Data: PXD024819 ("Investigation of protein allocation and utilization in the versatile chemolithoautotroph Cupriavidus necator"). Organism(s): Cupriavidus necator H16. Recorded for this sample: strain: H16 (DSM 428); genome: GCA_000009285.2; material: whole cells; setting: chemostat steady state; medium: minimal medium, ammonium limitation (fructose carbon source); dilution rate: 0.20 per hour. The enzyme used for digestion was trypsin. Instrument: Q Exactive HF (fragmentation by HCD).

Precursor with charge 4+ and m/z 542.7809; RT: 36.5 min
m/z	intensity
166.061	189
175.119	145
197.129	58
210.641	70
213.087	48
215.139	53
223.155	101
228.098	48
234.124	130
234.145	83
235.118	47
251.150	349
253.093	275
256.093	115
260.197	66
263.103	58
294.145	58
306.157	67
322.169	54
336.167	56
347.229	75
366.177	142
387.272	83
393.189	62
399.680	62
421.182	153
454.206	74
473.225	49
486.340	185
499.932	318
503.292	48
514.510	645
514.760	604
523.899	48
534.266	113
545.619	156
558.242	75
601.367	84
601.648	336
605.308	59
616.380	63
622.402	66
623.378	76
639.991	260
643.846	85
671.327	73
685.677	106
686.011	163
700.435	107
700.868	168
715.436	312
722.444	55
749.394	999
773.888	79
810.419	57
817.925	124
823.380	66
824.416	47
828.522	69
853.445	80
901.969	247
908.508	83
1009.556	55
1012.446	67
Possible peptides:
1. IHDPAHPNWREDVDVLVR [confident]
Modifications: none | Elemental formula: C96H146N30O28 | Theoretical neutral mass: 2167.0923 Da | Error: +1.0 ppm | Intensity explained: 71% | Cleavages seen: 13 of 17 | From protein: Citrate lyase beta subunit (citE1, Q0K8F4) | Protein positions: 84-101 | Organism: Cupriavidus necator | Measured neutral mass: 2167.094 Da | Order not fixed by the main ion series: W9-D12, L16-V17
Fragment annotation:
* 175.119 = y1
* 213.087 = internal DP
* 223.155 = a2
* 235.118 = internal HP
* 251.150 = b2
* 253.093 = internal HD
* 306.157 = internal PAH
* 336.167 = b6++
* 366.177 = b3
* 387.272 = y3
* 421.182 = internal HDPA
* 486.340 = y4
* 499.932 = y12+++
* 514.510 = y17++++
* 514.760 = y17++++ iso1
* 534.266 = b5
* 545.619 = y13+++
* 601.367 = y5
* 601.648 = y15+++
* 639.991 = y16+++
* 643.846 = y10++
* 671.327 = b6
* 685.677 = y17+++
* 686.011 = y17+++ iso1
* 700.435 = y6
* 700.868 = y11++
* 749.394 = y12++
* 817.925 = y13++
* 853.445 = y14++
* 901.969 = y15++